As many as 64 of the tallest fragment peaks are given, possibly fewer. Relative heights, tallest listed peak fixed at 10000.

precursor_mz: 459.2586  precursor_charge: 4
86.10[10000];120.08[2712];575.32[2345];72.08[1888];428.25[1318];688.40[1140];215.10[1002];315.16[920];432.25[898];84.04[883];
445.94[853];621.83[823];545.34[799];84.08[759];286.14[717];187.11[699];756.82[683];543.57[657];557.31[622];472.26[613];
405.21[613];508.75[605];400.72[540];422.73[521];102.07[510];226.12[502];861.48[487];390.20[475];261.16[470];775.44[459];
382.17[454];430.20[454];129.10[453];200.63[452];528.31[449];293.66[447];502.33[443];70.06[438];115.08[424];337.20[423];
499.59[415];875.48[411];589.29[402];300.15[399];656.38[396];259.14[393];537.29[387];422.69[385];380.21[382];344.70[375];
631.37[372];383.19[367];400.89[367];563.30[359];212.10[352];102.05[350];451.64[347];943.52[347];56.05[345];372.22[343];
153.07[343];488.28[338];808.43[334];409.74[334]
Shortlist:
1. KGELFLADVSTQLK[Carbamyl]NK	fairly high
PTMs: carbamylation on K14
Molecular formula: C81H136N22O26
Intensity explained: 62%
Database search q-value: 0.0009
Measured neutral mass: 1833.005 Da
Fragment assignments:
86.10[10000] <imm(L/I)>;120.08[2712] <imm(F)>;575.32[2345] <b5>;72.08[1888] <imm(V)>;428.25[1318] <b4>;688.40[1140] <b6>;215.10[1002] <int. DV>;315.16[920] <unassigned>;432.25[898] <y3>;84.04[883] <imm(E-H2O)>;
445.94[853] <unassigned>;621.83[823] <y11-NH3++>;545.34[799] <y4>;84.08[759] <unassigned>;286.14[717] <unassigned>;187.11[699] <int. VS>;756.82[683] <unassigned>;543.57[657] <unassigned>;557.31[622] <b5-H2O>;472.26[613] <y8-NH3++>;
405.21[613] <unassigned>;508.75[605] <unassigned>;400.72[540] <unassigned>;422.73[521] <y7-NH3++>;102.07[510] <unassigned>;226.12[502] <unassigned>;861.48[487] <y7>;390.20[475] <unassigned>;261.16[470] <y2>;775.44[459] <unassigned>;
382.17[454] <unassigned>;430.20[454] <unassigned>;129.10[453] <y1-H2O>;200.63[452] <unassigned>;528.31[449] <y4-NH3>;293.66[447] <unassigned>;502.33[443] <unassigned>;70.06[438] <unassigned>;115.08[424] <unassigned>;337.20[423] <y5++>;
499.59[415] <unassigned>;875.48[411] <unassigned>;589.29[402] <unassigned>;300.15[399] <unassigned>;656.38[396] <y5-NH3>;259.14[393] <unassigned>;537.29[387] <unassigned>;422.69[385] <unassigned>;380.21[382] <unassigned>;344.70[375] <b6++>;
631.37[372] <unassigned>;383.19[367] <unassigned>;400.89[367] <unassigned>;563.30[359] <b15+++>;212.10[352] <unassigned>;102.05[350] <imm(E)>;451.64[347] <unassigned>;943.52[347] <y8-NH3>;56.05[345] <unassigned>;372.22[343] <unassigned>;
153.07[343] <unassigned>;488.28[338] <unassigned>;808.43[334] <unassigned>;409.74[334] <unassigned>

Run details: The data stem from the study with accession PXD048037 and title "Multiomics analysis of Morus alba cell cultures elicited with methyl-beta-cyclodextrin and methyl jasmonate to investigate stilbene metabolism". The biological material was derived from Morus alba. Digestion: trypsin. MS2 spectra: CID, acquired on 6550 iFunnel Q-TOF LC/MS.